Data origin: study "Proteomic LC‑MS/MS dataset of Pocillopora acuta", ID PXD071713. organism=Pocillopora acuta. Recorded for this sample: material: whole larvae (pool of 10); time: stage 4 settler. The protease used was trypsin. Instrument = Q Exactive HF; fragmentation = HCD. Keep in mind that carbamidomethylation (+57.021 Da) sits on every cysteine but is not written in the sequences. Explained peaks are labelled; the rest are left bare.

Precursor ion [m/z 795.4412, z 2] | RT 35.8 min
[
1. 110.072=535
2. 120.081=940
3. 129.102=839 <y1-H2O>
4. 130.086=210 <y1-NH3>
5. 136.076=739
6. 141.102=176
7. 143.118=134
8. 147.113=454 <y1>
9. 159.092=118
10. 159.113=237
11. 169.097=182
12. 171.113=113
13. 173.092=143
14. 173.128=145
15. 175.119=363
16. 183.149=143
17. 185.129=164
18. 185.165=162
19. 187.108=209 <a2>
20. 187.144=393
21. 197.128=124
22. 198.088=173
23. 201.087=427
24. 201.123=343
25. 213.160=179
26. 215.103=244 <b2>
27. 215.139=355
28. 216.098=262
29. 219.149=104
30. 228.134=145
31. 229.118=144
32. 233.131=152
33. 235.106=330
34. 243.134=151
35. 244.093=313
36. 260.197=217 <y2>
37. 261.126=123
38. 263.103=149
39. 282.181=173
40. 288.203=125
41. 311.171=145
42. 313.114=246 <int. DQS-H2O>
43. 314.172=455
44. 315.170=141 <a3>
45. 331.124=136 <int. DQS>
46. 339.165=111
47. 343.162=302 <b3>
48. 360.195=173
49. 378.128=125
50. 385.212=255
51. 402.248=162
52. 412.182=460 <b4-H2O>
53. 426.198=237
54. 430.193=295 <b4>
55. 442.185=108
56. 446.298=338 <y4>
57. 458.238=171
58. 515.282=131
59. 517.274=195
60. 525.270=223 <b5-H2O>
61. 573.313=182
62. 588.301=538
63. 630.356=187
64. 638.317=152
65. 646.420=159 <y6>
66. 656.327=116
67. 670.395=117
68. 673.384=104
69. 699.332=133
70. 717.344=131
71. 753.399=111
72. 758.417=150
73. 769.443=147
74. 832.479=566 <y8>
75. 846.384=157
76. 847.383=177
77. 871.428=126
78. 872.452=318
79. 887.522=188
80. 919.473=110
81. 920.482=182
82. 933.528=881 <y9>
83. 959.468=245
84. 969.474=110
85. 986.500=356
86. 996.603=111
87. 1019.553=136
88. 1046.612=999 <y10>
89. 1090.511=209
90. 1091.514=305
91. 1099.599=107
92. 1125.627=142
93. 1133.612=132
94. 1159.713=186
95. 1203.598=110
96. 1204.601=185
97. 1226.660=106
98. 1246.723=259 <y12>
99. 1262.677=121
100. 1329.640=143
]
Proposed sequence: VDQSILTGESISVIK selected as M+1 - 90%
Modified residues: none; Calculated monoisotopic mass: 1587.8720 Da; Bonds covered: 10 of 14